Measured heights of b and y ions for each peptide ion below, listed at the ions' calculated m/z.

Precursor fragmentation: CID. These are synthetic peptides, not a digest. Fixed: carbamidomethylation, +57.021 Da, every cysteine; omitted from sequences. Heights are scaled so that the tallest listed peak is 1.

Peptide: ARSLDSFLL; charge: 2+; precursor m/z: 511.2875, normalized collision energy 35
228.146,0.01 "b2+"
245.186,0.07 "y2+"
272.148,0.01 "b5++"
315.178,0.01 "b3+"
389.198,0.06 "b7++"
392.254,0.01 "y3+"
428.262,0.02 "b4+"
445.740,1.00 "b8++"
479.286,0.07 "y4+"
543.289,0.04 "b5+"
594.313,0.01 "y5+"
630.321,0.01 "b6+"
707.397,0.01 "y6+"
777.389,0.15 "b7+"
794.429,0.01 "y7+"
890.473,0.21 "b8+"

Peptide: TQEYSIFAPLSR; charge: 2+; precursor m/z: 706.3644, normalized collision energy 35
230.114,0.10 "b2+"
262.151,0.03 "y2+"
359.156,0.13 "b3+"
375.235,0.02 "y3+"
402.242,0.01 "y7++"
472.288,0.84 "y4+"
522.219,0.15 "b4+"
527.290,0.01 "y9++"
543.325,0.61 "y5+"
591.811,0.09 "y10++"
609.251,0.08 "b5+"
655.841,0.02 "y11++"
690.393,1.00 "y6+"
722.336,0.14 "b6+"
803.477,0.27 "y7+"
869.404,0.16 "b7+"
890.509,0.42 "y8+"
940.441,0.25 "b8+"
1037.494,0.01 "b9+"
1053.573,0.26 "y9+"
1150.578,0.02 "b10+"
1182.615,0.41 "y10+"
1237.610,0.02 "b11+"

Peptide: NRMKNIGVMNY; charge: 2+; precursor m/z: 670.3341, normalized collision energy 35
271.151,0.15 "b2+"
296.124,0.25 "y2+"
379.211,0.02 "b6++"
402.192,0.17 "b3+"
427.165,0.34 "y3+"
457.255,0.18 "b8++"
522.776,0.36 "b9++"
526.233,0.04 "y4+"
530.287,0.46 "b4+"
535.262,0.02 "y9++"
579.797,1.00 "b10++"
583.254,0.12 "y5+"
613.313,0.03 "y10++"
644.330,0.34 "b5+"
696.339,0.10 "y6+"
757.414,0.63 "b6+"
810.381,0.12 "y7+"
814.435,0.16 "b7+"
913.504,1.00 "b8+"
938.476,0.04 "y8+"
1044.544,0.44 "b9+"
1069.517,0.09 "y9+"
1158.587,0.02 "b10+"

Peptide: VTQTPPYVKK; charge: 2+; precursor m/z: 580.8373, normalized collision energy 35
201.123,0.05 "b2+"
275.208,0.05 "y2+"
329.182,0.03 "b3+"
366.226,0.03 "y6++"
374.276,0.03 "y3+"
416.750,0.01 "y7++"
430.230,0.19 "b4+"
480.779,0.20 "y8++"
507.785,0.01 "b9++"
527.282,0.03 "b5+"
531.303,0.41 "y9++"
537.340,0.02 "y4+"
624.335,0.01 "b6+"
634.392,0.05 "y5+"
731.445,1.00 "y6+"
787.398,0.02 "b7+"
832.493,0.41 "y7+"
886.467,0.06 "b8+"
960.551,0.10 "y8+"
1014.562,0.03 "b9+"
1061.599,0.01 "y9+"

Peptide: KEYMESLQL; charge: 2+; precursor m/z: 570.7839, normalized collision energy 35
258.145,0.15 "b2+"
260.160,0.46 "y2+"
341.149,0.01 "b5++"
373.245,0.13 "y3+"
384.665,0.03 "b6++"
421.208,0.16 "b3+"
441.207,0.33 "b7++"
460.277,0.33 "y4+"
505.237,1.00 "b8++"
552.249,0.49 "b4+"
589.319,0.20 "y5+"
681.291,0.97 "b5+"
720.360,0.10 "y6+"
768.323,0.41 "b6+"
881.407,0.95 "b7+"
883.423,0.16 "y7+"
1009.466,0.77 "b8+"
1012.466,0.03 "y8+"

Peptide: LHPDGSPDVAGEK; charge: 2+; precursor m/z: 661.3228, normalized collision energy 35
251.150,0.33 "b2+"
276.155,0.01 "y2+"
309.658,0.01 "y6++"
333.177,0.01 "y3+"
348.203,0.01 "b3+"
358.185,0.01 "y7++"
404.214,0.01 "y4+"
463.230,0.01 "b4+"
487.725,0.01 "y10++"
495.238,0.01 "b10++"
503.282,0.02 "y5+"
520.251,0.01 "b5+"
523.749,0.01 "b11++"
536.251,0.06 "y11++"
604.781,0.05 "y12++"
607.283,0.01 "b6+"
618.309,0.01 "y6+"
704.336,0.01 "b7+"
715.362,0.01 "y7+"
802.394,0.01 "y8+"
819.363,0.01 "b8+"
859.416,0.04 "y9+"
918.432,0.01 "b9+"
974.443,0.01 "y10+"
989.469,0.01 "b10+"
1046.490,0.01 "b11+"
1071.495,1.00 "y11+"
1175.533,0.01 "b12+"
1208.554,0.01 "y12+"

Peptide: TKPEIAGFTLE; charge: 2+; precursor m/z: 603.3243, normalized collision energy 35
230.150,0.22 "b2+"
261.145,0.08 "y2+"
285.168,0.01 "b5++"
327.203,0.01 "b3+"
349.198,0.01 "b7++"
362.192,0.06 "y3+"
422.732,0.01 "b8++"
456.245,0.06 "b4+"
473.256,0.11 "b9++"
509.261,0.03 "y4+"
529.798,0.07 "b10++"
566.282,0.06 "y5+"
569.329,0.23 "b5+"
637.319,0.21 "y6+"
640.366,0.12 "b6+"
697.388,0.03 "b7+"
750.403,0.05 "y7+"
844.456,0.20 "b8+"
879.446,0.01 "y8+"
945.504,0.23 "b9+"
976.499,1.00 "y9+"
1058.588,0.26 "b10+"
1104.594,0.01 "y10+"

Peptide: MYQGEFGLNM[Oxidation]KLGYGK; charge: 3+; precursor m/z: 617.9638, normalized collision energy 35
204.134,0.01 "y2+"
269.155,0.01 "y5++"
295.111,0.10 "b2+"
333.203,0.01 "y6++"
367.198,0.01 "y3+"
406.720,0.01 "y7++"
423.170,0.05 "b3+"
424.219,0.02 "y4+"
463.742,0.02 "y8++"
480.191,0.01 "b4+"
520.284,0.08 "y9++"
537.303,0.01 "y5+"
548.795,0.06 "y10++"
609.234,0.13 "b5+"
622.329,0.01 "y11++"
658.294,0.01 "b11++"
665.398,0.01 "y6+"
686.850,0.03 "y12++"
714.836,0.01 "b12++"
715.361,0.69 "y13++"
756.302,0.02 "b6+"
779.390,1.00 "y14++"
812.433,0.01 "y7+"
813.324,0.01 "b7+"
824.879,0.02 "b14++"
853.389,0.01 "b15++"
860.922,0.42 "y15++"
926.408,0.01 "b8+"
926.476,0.01 "y8+"
1039.560,0.01 "y9+"
1040.451,0.01 "b9+"
1096.582,0.01 "y10+"
1243.650,0.01 "y11+"

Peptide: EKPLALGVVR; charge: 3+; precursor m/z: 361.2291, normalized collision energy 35
129.576,0.06 "b2++"
178.102,0.01 "b3++"
272.184,0.01 "y5++"
355.198,0.01 "b3+"
355.216,0.01 "b7++"
364.245,0.01 "y7++"
373.256,0.18 "y3+"
404.750,0.07 "b8++"
412.771,0.04 "y8++"
430.277,1.00 "y4+"
454.284,0.01 "b9++"
468.282,0.01 "b4+"
539.319,0.09 "b5+"
543.361,0.06 "y5+"
614.398,0.01 "y6+"
652.403,0.03 "b6+"
709.424,0.01 "b7+"
727.482,0.01 "y7+"
808.493,0.01 "b8+"
824.535,0.01 "y8+"

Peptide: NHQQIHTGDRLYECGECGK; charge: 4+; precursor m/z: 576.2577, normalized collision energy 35
204.134,0.01 "y2+"
247.107,0.01 "y4++"
252.109,0.18 "b2+"
253.461,0.02 "b6+++"
275.618,0.01 "y5++"
287.144,0.01 "b7+++"
306.151,0.01 "b8+++"
311.159,0.01 "b5++"
344.493,0.01 "b9+++"
355.633,0.04 "y6++"
364.165,0.12 "y3+"
379.688,0.18 "b6++"
380.168,0.01 "b3+"
396.527,0.01 "b10+++"
420.155,0.02 "y7++"
424.522,0.02 "y10+++"
430.212,0.05 "b7++"
458.723,0.03 "b8++"
481.871,0.03 "y12+++"
493.208,0.03 "y4+"
508.226,0.15 "b4+"
515.554,0.10 "y13+++"
531.590,0.13 "b13+++"
550.229,0.55 "y5+"
558.228,0.43 "y9++"
561.240,0.58 "y14+++"
594.287,0.03 "b10++"
598.935,0.03 "y15+++"
621.310,0.16 "b5+"
636.279,0.14 "y10++"
641.621,0.11 "y16+++"
646.955,0.20 "b16+++"
650.829,0.04 "b11++"
684.307,0.44 "y17+++"
693.792,0.06 "y11++"
700.299,0.03 "b17+++"
710.260,0.11 "y6+"
719.306,0.07 "b18+++"
722.303,0.41 "y12++"
729.993,0.12 "y18+++"
732.361,0.03 "b12++"
758.369,0.01 "b6+"
772.827,1.00 "y13++"
839.302,0.02 "y7+"
859.417,0.02 "b7+"
876.897,0.01 "b14++"
897.898,0.02 "y15++"
916.438,0.03 "b8+"
961.928,0.05 "y16++"
969.929,0.05 "b16++"
1115.450,0.01 "y9+"
1187.566,0.01 "b10+"
1271.551,0.01 "y10+"

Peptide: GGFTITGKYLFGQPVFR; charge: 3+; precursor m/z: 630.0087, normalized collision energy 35
211.132,0.01 "y3++"
259.658,0.10 "y4++"
262.119,0.03 "b3+"
322.187,0.04 "y2+"
323.687,0.03 "y5++"
352.198,0.03 "y6++"
363.166,0.05 "b4+"
421.256,0.03 "y3+"
425.732,0.21 "y7++"
463.243,0.02 "b9++"
476.250,0.15 "b5+"
482.274,0.03 "y8++"
518.309,1.00 "y4+"
519.785,0.43 "b10++"
577.298,0.13 "b6+"
593.319,0.41 "b11++"
621.830,0.07 "b12++"
627.853,0.01 "y10++"
634.320,0.01 "b7+"
646.367,0.17 "y5+"
656.364,0.51 "y11++"
685.859,0.85 "b13++"
703.389,0.44 "y6+"
706.888,1.00 "y12++"
734.385,0.02 "b14++"
762.414,0.04 "b8+"
763.430,0.26 "y13++"
813.954,0.19 "y14++"
850.457,0.28 "y7+"
857.454,0.06 "b16++"
887.488,0.01 "y15++"
915.999,0.01 "y16++"
925.478,0.05 "b9+"
963.541,0.01 "y8+"
1038.562,0.18 "b10+"
1126.604,0.01 "y9+"
1185.630,0.06 "b11+"
1242.652,0.03 "b12+"
1370.710,0.03 "b13+"